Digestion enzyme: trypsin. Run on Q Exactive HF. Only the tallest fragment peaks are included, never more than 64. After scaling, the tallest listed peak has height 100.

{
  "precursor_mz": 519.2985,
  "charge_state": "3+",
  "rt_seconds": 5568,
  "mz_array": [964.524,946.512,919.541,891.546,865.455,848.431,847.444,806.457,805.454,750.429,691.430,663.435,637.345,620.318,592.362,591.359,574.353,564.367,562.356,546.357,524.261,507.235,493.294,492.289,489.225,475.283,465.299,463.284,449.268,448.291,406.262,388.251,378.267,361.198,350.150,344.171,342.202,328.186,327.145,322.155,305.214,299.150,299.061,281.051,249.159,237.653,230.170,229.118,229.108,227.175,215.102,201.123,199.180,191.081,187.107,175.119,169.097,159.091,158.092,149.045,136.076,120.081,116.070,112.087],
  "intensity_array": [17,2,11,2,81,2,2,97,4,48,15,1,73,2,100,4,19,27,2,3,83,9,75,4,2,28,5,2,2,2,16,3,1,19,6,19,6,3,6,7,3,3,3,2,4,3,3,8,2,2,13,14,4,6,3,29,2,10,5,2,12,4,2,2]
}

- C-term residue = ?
  Arginine, written R.

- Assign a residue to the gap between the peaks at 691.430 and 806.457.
  Taking the difference yields 115.027, in agreement with aspartate (D), residue mass 115.027.

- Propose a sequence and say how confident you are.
  * (tmtpro)-TSVVDLLYWR 0.99

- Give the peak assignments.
  175.119 -> y1 | 361.198 -> y2 | 524.261 -> y3 | 637.345 -> y4 | 750.429 -> y5 | 865.455 -> y6 | 964.524 -> y7 | 406.262 -> b1 | 493.294 -> b2 | 592.362 -> b3 | 691.430 -> b4 | 806.457 -> b5 | 919.541 -> b6 | 158.092 -> y1-17 | 344.171 -> y2-17 | 507.235 -> y3-17 | 620.318 -> y4-17 | 847.444 -> y6-18 | 848.431 -> y6-17 | 946.512 -> y7-18 | 475.283 -> b2-18 | 574.353 -> b3-18 | 378.267 -> a1 | 465.299 -> a2 | 564.367 -> a3 | 663.435 -> a4 | 891.546 -> a6 | 169.097 -> SV-18 internal | 187.107 -> SV internal | 199.180 -> LL-28 internal | 201.123 -> DL-28 internal | 215.102 -> VD internal | 227.175 -> LL internal | 229.118 -> DL internal | 322.155 -> YW-28 internal | 328.186 -> VDL internal | 342.202 -> DLL internal | 350.150 -> YW internal | 112.087 -> imm. R-17 | 136.076 -> imm. Y | 159.091 -> imm. W | 305.214 -> tag ion

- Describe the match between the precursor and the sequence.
  +0.4 ppm, based on a calculated m/z of 519.2983.

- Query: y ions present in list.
  y1, y2, y3, y4, y5, y6 and y7.